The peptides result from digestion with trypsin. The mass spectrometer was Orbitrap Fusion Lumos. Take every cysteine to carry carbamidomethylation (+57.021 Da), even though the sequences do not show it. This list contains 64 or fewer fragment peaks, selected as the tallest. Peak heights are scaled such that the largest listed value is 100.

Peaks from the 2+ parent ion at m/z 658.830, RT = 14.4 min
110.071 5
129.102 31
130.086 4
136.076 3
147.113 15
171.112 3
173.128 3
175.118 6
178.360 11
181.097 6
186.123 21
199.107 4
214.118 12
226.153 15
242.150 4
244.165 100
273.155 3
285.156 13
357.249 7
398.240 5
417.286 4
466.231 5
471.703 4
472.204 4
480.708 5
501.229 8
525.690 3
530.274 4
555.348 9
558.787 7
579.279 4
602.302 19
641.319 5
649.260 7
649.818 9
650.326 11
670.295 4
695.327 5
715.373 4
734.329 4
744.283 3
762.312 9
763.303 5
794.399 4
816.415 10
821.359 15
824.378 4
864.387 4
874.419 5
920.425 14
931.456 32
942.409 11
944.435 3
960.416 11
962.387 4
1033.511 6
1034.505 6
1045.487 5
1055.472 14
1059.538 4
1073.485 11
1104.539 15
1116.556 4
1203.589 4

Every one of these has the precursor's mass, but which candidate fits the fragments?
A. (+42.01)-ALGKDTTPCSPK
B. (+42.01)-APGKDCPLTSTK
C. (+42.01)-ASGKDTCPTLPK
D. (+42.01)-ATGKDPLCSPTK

Answer: C

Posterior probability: 0.99
Assignments: 244.165 y2; 931.456 y8; 129.102 y1-H2O; 186.123 internal GK; 602.302 y11^2+; 147.113 y1; 226.153 y2-H2O; 1055.472 b10-H2O; 942.409 b9-H2O; 960.416 b9; 650.326 parent-NH3^2+; 1073.485 b10; 816.415 y7; 649.818 parent-H2O^2+; 555.348 y5; 762.312 b7; 501.229 b5; 558.787 y10^2+; 357.249 y3; 181.097 internal PT-H2O; 1045.487 a10; 480.708 b9^2+; 466.231 y8^2+; 715.373 y6; 1203.589 y11; 472.204 b9-NH3^2+; 199.107 internal PT; 471.703 b9-H2O^2+; 130.086 y1-NH3; 530.274 y9^2+; 1059.538 y9; 1116.556 y10; 273.155 internal SGK; 744.283 b7-H2O; 171.112 internal PT-CO